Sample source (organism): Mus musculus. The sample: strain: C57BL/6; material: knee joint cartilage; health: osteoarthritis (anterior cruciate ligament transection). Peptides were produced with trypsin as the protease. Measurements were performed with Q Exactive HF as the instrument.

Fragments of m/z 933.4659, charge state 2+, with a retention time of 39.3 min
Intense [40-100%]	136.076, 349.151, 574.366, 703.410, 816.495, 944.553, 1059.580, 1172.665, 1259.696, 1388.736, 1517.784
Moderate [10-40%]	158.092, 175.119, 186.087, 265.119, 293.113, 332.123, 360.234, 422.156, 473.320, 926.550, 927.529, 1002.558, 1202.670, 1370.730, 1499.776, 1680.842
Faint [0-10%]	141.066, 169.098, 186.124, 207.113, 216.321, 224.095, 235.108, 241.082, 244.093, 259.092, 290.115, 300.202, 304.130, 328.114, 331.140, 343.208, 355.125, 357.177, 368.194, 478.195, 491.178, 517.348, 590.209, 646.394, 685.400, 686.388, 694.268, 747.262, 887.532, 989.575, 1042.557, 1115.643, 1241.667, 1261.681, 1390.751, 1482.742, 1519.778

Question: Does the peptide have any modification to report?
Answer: Yes, the peptide carries carbamidomethylation on K14.

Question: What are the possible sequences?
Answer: NAYEESLDQLETLK[Carbamidomethyl]R
Conf.: 0.90
Alternatives: none in contention

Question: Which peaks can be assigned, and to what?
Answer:
y1	175.119
y2	360.234
y3	473.320
y4	574.366
y5	703.410
y6	816.495
y7	944.553
y8	1059.580
y9	1172.665
y10	1259.696
y11	1388.736
y12	1517.784
y13	1680.842
b2	186.087
b3	349.151
b4	478.195
b6	694.268
y2-17	343.208
y5-18	685.400
y5-17	686.388
y7-18	926.550
y7-17	927.529
y8-17	1042.557
y11-18	1370.730
y12-18	1499.776
b3-18	331.140
b3-17	332.123
b5-17	590.209
a2	158.092
int. AY-28	207.113
int. AY	235.108
int. EE-18	241.082
int. DQ	244.093
int. EE	259.092
int. YE-28	265.119
int. YE	293.113
int. LDQ	357.177
int. YEE	422.156
imm(Y)	136.076

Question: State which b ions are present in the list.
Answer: b2, b3, b4 and b6.

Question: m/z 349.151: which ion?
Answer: That's b3 at m/z 349.151, in other words the first 3 residues (NAY), charge 1+.